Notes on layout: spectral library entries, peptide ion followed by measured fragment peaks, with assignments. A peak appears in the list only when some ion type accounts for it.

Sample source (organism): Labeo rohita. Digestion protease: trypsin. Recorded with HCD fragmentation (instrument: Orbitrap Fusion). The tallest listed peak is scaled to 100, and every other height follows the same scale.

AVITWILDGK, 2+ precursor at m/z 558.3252
129.101:27 y1-H2O
143.116:100 a2
147.111:32 y1
171.111:55 b2
204.133:22 y2
319.159:67 y3
432.240:42 y4
731.401:39 y6
832.456:41 y7
945.538:32 y8
Reliability: firm

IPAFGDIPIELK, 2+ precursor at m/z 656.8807
120.079:82 F immonium
129.101:49 y1-H2O
147.112:38 y1
183.147:41 a2
211.142:41 b2
599.370:94 y5
600.333:100 y11²⁺
712.458:42 y6
884.494:66 y8
1031.559:97 y9
1102.606:77 y10
Reliability: firm

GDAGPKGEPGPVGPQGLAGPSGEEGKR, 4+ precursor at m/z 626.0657
101.070:7 Q immonium
127.086:13 int GP-CO
155.080:12 int GP
169.132:19 int PV-CO
175.118:14 y1
197.127:6 int PV
198.122:6 int PQ-CO
226.117:21 int PQ
226.154:8 int PK
244.091:5 b3
254.148:5 int GPV
283.138:16 b7-H2O²⁺
301.112:8 b4
340.160:6 int GPQG
351.200:5 int PGPV
360.233:9 y3
408.221:6 int PGPVG
430.214:29 y8²⁺
433.701:10 b10²⁺
458.726:35 y9²⁺
461.570:31 y14³⁺
467.256:4 int PQGLA
480.576:9 y15³⁺
482.228:17 b11²⁺
489.273:9 y4
494.244:25 y10²⁺
524.280:10 int PQGLAG
536.280:5 int PVGPQG
545.949:10 y17³⁺
546.284:14 y17³⁺ 13C
550.784:6 y11²⁺
566.289:7 int PKGEPG
579.296:26 y12²⁺
618.313:5 y5
634.319:6 y13-H2O²⁺
634.813:17 y13-NH3²⁺
643.323:12 y13²⁺
675.334:24 y6
684.327:4 a8
691.850:56 y14²⁺
701.338:5 b16²⁺
711.854:5 y15-NH3²⁺
712.322:46 b8
720.362:71 y15²⁺
762.373:18 y7
769.894:14 y16²⁺
818.419:13 y17²⁺
846.927:6 y18²⁺
848.386:15 b10-H2O
859.421:31 y8
866.393:100 b10
916.441:54 y9
987.476:51 y10
1062.513:24 b12
1100.561:7 y11
1119.531:16 b13
1157.580:22 y12
Reliability: firm